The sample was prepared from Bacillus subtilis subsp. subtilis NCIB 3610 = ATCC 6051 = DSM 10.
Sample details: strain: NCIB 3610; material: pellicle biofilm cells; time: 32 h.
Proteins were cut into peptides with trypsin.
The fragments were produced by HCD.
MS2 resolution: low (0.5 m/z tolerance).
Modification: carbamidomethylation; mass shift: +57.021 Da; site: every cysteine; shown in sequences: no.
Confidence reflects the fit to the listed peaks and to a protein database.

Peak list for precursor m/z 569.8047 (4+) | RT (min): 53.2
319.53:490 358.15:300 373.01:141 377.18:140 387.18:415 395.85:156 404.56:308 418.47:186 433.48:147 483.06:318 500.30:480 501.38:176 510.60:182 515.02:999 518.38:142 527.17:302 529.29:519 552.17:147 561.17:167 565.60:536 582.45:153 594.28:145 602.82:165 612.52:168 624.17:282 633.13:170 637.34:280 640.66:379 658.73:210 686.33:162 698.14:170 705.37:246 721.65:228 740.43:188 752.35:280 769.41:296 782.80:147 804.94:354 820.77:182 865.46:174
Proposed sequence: YGHINLHEAQTFLDHLIVR 99%
Calculated monoisotopic mass: 2275.1862 Da
Precursor error: +1.5 ppm
Cleavages seen: 11 of 18
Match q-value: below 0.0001
Protein match: Uncharacterized protein YdhJ (ydhJ, O05502)
Protein positions: 158-176
Observed mass: 2275.190 Da
Order taken from the database: Y1-G2, I4-L6, E8-A9, T11-F12, I17-R19
Fragment annotation: 358.15 -> b3 | 387.18 -> y3 | 500.30 -> y4 | 501.38 -> y4 isotope | 518.38 -> b9 2+ | 527.17 -> y13 3+ | 565.60 -> p-H2O 4+ | 582.45 -> b10 2+ | 637.34 -> y5 | 640.66 -> y16 3+ | 686.33 -> y17 3+ | 721.65 -> y12 2+ | 752.35 -> y6 | 865.46 -> y7